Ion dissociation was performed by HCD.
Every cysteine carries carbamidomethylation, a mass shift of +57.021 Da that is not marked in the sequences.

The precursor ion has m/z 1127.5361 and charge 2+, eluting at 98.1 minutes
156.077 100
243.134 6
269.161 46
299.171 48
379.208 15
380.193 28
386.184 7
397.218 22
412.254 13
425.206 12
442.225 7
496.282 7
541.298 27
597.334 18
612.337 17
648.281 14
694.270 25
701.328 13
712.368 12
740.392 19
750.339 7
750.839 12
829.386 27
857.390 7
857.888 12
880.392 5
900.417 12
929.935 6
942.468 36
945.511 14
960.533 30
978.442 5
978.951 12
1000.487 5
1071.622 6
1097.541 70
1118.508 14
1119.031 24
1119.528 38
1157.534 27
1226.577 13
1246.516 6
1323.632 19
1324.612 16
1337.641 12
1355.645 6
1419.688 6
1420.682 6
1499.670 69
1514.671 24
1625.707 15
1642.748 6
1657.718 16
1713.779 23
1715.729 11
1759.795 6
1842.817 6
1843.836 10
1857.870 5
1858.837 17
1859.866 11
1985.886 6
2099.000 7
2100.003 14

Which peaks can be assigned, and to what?
- y1, 156.077
- int LE, 243.134
- y2, 269.161
- b3, 299.171
- y3-H2O, 379.208
- y3-NH3, 380.193
- int PCK, 386.184
- y3, 397.218
- b4, 412.254
- y4, 496.282
- b5, 541.298
- y5, 597.334
- b6, 612.337
- int PCKDTV, 701.328
- y6, 712.368
- b7, 740.392
- y14 2+, 857.390
- y14 2+ M+1, 857.888
- b8, 900.417
- y16 2+, 978.442
- y16 2+ M+1, 978.951
- y8, 1000.487
- y9, 1097.541
- p-H2O 2+, 1118.508
- p-NH3 2+, 1119.031
- p-NH3 2+ M+1, 1119.528
- b10, 1157.534
- y10, 1226.577
- y11-NH3, 1337.641
- y12, 1514.671
- y13-NH3, 1625.707
- y13, 1642.748
- b14, 1657.718
- y14, 1713.779
- y15, 1842.817
- y15 M+1, 1843.836
- b16, 1857.870
- b17, 1985.886
- b18, 2099.000
- b18 M+1, 2100.003

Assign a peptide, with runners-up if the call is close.
VAQLEAQCQEPCKDTVQIH
Probability: 0.99
Other contenders: none close

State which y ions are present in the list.
y1, y2, y3, y4, y5, y6, y8, y9, y10, y12, y13, y14, y15 and y16.

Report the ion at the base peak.
What appears at m/z 156.077 is y1, namely the last residue (H), charge 1+.

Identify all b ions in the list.
b3, b4, b5, b6, b7, b8, b10, b14, b16, b17 and b18.